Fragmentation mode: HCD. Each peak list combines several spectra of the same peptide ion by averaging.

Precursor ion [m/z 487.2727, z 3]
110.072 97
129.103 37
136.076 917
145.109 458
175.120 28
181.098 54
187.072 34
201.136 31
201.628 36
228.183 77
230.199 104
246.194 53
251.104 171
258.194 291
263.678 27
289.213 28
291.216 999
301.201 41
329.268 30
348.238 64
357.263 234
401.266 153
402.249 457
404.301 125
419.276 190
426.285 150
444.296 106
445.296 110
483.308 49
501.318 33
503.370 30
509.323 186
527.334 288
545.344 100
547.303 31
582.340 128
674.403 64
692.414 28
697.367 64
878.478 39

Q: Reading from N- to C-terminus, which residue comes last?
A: K, that is, lysine.

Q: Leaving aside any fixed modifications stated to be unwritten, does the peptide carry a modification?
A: Yes, an iTRAQ 4-plex tag on the N-terminus and an iTRAQ 4-plex tag on K10.

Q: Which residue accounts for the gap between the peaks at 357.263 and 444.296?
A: Subtraction gives 87.033, which matches the residue mass of serine (S) (87.032).

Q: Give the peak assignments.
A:
| m/z | ion |
|---|---|
| 136.08 | Y immonium |
| 145.11 | tag ion |
| 187.07 | internal-AD |
| 201.63 | y2-17^2 |
| 230.20 | a1 |
| 258.19 | b1 |
| 291.22 | y1 |
| 329.27 | a2 |
| 357.26 | b2 |
| 401.27 | y2-18 |
| 402.25 | y2-17 |
| 419.28 | y2 |
| 426.29 | b3-18 |
| 444.30 | b3 |
| 527.33 | b4-18 |
| 545.34 | b4 |
| 582.34 | y3 |
| 674.40 | b5-18 |
| 692.41 | b5 |
| 697.37 | y4 |
| 878.48 | b7 |

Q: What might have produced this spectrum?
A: [+144.1021]-LVSTFADYQK[+144.1021] [confident, 99%]

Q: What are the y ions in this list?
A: y1, y2, y3 and y4.